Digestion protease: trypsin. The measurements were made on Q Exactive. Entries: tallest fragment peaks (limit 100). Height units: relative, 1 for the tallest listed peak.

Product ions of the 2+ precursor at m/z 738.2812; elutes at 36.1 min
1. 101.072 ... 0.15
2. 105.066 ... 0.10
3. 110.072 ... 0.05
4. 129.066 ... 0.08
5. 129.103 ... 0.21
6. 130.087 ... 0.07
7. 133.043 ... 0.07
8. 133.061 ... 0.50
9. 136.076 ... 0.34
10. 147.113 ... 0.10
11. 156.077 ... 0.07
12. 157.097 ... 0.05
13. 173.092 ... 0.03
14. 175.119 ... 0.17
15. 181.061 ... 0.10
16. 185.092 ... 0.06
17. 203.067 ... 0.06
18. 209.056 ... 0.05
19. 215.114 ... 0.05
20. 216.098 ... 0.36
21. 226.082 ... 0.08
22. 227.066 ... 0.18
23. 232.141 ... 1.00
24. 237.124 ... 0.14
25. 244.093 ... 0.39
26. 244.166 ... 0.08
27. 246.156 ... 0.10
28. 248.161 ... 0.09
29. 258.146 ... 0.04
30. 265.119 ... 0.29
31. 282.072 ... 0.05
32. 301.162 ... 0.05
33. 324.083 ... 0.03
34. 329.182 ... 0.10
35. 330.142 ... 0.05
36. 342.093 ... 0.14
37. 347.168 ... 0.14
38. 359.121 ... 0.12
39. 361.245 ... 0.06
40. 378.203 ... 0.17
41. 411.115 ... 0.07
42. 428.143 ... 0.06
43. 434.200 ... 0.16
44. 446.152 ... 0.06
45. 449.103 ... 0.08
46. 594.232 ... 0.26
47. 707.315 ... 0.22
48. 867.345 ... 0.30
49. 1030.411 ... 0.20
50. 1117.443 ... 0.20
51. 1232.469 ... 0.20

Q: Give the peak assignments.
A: 101.072 -> immonium Q | 133.043 -> immonium C(cam) | 136.076 -> immonium Y | 175.119 -> y1 | 203.067 -> internal DS | 215.114 -> y2-NH3 | 216.098 -> a2 | 226.082 -> b2-H2O | 227.066 -> b2-NH3 | 232.141 -> y2 | 244.093 -> b2 | 330.142 -> y3-NH3 | 342.093 -> b3-NH3 | 347.168 -> y3 | 359.121 -> b3 | 428.143 -> b4-H2O | 434.200 -> y4 | 446.152 -> b4 | 594.232 -> y5 | 707.315 -> y6 | 867.345 -> y7 | 1030.411 -> y8 | 1117.443 -> y9 | 1232.469 -> y10

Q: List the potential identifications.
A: DQDSYC(cam)LC(cam)SN(deam)GR
Probability: 99%
Competing matches: none found

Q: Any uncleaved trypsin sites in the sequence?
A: There are none.

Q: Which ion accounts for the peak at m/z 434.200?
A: Identity of m/z 434.200: y4 - the last 4 residues (SNGR), charge 1+.

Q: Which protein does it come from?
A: Alpha-2-macroglobulin (A2M, F6QAD8), residues 837 to 848.

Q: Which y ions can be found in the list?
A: y1, y2, y3, y4, y5, y6, y7, y8, y9 and y10.